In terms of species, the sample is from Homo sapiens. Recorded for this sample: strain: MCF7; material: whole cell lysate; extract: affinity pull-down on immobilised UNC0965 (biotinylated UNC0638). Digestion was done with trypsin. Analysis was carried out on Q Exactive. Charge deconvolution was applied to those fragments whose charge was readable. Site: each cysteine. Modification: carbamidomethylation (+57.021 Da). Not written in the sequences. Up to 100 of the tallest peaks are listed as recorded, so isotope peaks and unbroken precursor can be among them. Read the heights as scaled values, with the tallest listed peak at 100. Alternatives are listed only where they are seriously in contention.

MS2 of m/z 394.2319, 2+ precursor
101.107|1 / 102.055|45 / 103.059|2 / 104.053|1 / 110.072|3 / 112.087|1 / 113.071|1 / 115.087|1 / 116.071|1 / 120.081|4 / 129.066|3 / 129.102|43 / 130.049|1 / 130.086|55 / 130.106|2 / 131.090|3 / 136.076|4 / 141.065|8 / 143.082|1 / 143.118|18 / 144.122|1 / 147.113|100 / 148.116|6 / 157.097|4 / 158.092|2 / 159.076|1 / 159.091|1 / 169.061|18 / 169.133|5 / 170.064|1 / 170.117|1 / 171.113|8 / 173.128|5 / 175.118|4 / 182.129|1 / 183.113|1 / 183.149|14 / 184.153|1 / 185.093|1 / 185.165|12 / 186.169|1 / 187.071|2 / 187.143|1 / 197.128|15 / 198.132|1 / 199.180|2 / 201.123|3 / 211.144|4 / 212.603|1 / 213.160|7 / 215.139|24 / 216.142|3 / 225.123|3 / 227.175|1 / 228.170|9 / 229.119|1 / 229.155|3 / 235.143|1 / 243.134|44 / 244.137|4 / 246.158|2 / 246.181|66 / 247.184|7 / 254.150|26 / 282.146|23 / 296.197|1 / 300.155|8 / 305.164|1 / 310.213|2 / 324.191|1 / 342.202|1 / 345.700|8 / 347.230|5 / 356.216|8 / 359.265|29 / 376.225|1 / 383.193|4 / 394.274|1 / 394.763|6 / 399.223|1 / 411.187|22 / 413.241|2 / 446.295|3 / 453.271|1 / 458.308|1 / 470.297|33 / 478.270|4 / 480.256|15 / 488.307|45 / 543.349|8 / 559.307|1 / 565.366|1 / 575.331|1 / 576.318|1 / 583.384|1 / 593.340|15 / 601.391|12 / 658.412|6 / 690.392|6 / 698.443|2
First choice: EGLEIVK
Estimated probability: 99%
PTMs: none; Formula: C35H62N8O12; Calculated mass: 786.4487 Da; Precursor error: +0.7 ppm; Cleavages seen: 6 of 6; Residues the ladder does not order: none
Fragment ions: y1 at 147.113; y2 at 246.181; y1-17 at 130.086; a1 at 102.055; y4 at 488.307; int. LE at 243.134; y1-18 at 129.102; y4-18 at 470.297; y3 at 359.265; int. LE-28 at 215.139; b3-18 at 282.146; b4-18 at 411.187; int. GL-28 at 143.118; b2-18 at 169.061; y5 at 601.391; int. IV-28 at 185.165; y2-18 at 228.170; int. LEI at 356.216; b3 at 300.155; int. GL at 171.113; y2 13C at 247.184; int. IV at 213.160; y6 at 658.412; y1 13C at 148.116; int. LE 13C at 244.137; int. LE-28 13C at 216.142; int. LE-18 at 225.123; y1-17 13C at 131.090; y2-17 at 229.155; b2 at 187.071; y1-18 13C at 130.106; int. GLEI at 413.241; a1 13C at 103.059; int. EIV at 342.202; a2 at 159.076; b2-18 13C at 170.064; int. EIV-18 at 324.191; imm(K) at 101.107; y5-18 at 583.384; int. GL-28 13C at 144.122; int. IV-28 13C at 186.169